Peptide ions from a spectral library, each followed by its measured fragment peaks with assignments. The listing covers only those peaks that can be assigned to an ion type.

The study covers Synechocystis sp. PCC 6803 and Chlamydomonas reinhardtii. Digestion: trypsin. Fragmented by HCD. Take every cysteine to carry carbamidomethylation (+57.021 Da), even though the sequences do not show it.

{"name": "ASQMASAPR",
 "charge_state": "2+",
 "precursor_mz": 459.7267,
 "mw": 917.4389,
 "mz": [131.081, 141.065, 159.076, 175.118, 216.097, 255.145, 269.124, 272.171, 287.134, 343.208, 371.685, 430.240, 501.276, 632.315, 743.348, 760.371],
 "h": [18, 7, 12, 10, 8, 21, 11, 16, 12, 15, 27, 54, 100, 95, 27, 24],
 "annotation": ["a2", "b2-H2O", "b2", "y1", "internal-SQ", "y2-NH3", "b3-H2O", "y2", "b3", "y3", "y7-H2O^2", "y4", "y5", "y6", "y7-NH3", "y7"]}
Estimated confidence: 99%